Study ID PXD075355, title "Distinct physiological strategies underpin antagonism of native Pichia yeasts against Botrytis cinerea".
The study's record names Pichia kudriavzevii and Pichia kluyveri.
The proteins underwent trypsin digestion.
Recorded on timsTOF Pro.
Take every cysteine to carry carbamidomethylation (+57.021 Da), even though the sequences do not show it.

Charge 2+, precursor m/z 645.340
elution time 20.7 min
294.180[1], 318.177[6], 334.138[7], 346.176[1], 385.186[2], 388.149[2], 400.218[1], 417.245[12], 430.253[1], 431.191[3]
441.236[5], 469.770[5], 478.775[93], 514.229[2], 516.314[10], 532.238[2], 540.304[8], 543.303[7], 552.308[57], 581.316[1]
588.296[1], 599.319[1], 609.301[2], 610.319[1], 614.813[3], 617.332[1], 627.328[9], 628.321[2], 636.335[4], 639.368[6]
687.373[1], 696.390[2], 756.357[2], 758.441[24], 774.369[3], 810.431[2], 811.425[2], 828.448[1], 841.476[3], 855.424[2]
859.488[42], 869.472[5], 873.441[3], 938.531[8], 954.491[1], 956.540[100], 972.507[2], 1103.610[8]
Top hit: ADFPTIEVVGNK
How sure: 99%
Modified residues: none
Formula: C58H92N14O19
Calculated mass: 1288.6663 Da
Backbone bonds with an ion: 7 of 11
Protein match: 1,3-beta-glucanosyltransferase (DAPK24_008890, A0AAV5R0Y8)
Residues: 22-33
Precursor neutral mass: 1288.665 Da
Peptide ends: one end was not made by the enzyme
Order not shown by the fragments: A1-D2, I6-E7, G10-K12
Peak labels: 318.177 y3; 334.138 b3; 346.176 int(FPT); 400.218 y4-NH3; 417.245 y4; 430.253 y8++; 431.191 b4; 441.236 int(PTIE); 469.770 y9-H2O++; 478.775 y9++; 514.229 b5-H2O; 516.314 y5; 532.238 b5; 540.304 int(PTIEV); 543.303 y10-H2O++; 552.308 y10++; 636.335 prec-H2O++; 639.368 int(PTIEVV); 756.357 b7-H2O; 758.441 y7; 774.369 b7; 841.476 y8-H2O; 855.424 b8-H2O; 859.488 y8; 873.441 b8; 938.531 y9-H2O; 954.491 b9-H2O; 956.540 y9; 972.507 b9; 1103.610 y10